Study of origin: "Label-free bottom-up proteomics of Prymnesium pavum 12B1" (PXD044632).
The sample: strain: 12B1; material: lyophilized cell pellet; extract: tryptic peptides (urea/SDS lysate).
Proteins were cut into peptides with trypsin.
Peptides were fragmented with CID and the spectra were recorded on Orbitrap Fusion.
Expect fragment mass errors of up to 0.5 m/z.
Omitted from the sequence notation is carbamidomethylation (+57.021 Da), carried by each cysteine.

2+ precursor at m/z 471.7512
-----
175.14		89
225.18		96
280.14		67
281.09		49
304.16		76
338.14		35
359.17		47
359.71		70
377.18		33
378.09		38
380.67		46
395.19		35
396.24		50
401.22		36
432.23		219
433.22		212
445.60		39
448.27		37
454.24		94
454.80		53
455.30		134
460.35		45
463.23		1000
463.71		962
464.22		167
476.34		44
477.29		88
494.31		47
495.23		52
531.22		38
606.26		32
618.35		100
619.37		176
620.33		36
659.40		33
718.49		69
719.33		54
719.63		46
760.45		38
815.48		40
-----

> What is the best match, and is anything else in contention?
QPVSVQER, 99%

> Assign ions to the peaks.
y1 (175.14); y2 (304.16); y3 (432.23); y4 (531.22); y5 (618.35); y6++ (359.17); b4-NH3 (395.19); b5-NH3 (494.31); precursor-H2O++ (463.23); precursor-NH3++ (463.71)